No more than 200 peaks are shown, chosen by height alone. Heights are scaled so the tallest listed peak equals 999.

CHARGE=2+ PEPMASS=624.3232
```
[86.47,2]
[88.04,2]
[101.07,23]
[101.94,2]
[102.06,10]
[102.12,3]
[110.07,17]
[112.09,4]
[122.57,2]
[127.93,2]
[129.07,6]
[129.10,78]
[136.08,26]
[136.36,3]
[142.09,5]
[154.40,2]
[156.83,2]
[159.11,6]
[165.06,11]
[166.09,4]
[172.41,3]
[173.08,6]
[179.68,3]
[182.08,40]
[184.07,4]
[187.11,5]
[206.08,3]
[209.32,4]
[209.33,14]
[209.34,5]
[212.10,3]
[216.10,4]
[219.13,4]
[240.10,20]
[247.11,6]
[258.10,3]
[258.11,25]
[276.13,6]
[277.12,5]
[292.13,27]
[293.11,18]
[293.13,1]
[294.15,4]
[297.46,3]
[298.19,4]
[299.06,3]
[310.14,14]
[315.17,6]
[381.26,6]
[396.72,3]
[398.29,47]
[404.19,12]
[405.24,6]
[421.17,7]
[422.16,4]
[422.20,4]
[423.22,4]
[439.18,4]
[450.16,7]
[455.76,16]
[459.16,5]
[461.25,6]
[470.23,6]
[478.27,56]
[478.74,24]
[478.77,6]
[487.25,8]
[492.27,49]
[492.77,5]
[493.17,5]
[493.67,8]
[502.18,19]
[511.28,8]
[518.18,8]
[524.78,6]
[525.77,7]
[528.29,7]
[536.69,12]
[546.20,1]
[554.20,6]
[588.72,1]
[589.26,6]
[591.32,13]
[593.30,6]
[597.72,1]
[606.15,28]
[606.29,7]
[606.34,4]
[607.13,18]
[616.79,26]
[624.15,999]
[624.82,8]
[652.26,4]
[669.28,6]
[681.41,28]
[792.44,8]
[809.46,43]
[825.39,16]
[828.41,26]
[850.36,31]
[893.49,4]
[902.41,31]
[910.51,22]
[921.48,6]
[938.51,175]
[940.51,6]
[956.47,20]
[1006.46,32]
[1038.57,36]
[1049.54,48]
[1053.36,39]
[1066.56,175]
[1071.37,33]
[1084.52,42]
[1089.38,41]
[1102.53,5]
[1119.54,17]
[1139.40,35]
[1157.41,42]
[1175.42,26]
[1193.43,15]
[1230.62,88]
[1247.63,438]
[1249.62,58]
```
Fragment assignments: 182.08 y1, 310.14 y2, 439.18 y3, 850.36 y7, 1006.46 y8, 1119.54 y9, 398.29 b3, 681.41 b6, 809.46 b7, 405.24 b7(2+), 938.51 b8, 1066.56 b9, 292.13 y2-H2O, 293.11 y2-NH3, 421.17 y3-H2O, 422.16 y3-NH3, 1102.53 y9-NH3, 381.26 b3-NH3, 792.44 b7-NH3, 396.72 b7-NH3(2+), 921.48 b8-NH3, 1049.54 b9-NH3, 524.78 b9-H2O(2+), 910.51 a8, 1038.57 a9, 669.28 int(PGEQEQ), 101.07 immonium Q, 102.06 immonium E, 112.09 immonium R-NH3, 136.08 immonium Y, 293.13 y2-H2O+i
Ranking:
1. KIRPGEQEQY	99%
Calculated monoisotopic mass: 1246.6306 Da
Precursor mass error: +1.0 ppm
Explained intensity: 25%
Backbone bonds with an ion: 7 of 9
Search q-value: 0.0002
Order taken from the database: P4-E6

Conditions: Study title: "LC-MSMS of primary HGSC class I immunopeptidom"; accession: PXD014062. The sample was taken from Homo sapiens. Sample conditions: material: ovarian tumor tissue; clinical group: high-grade serous ovarian carcinoma; extract: MHC class I immunoprecipitated peptides (W6/32). Digestion protocol: none (no protease). The spectra were recorded on Q Exactive HF.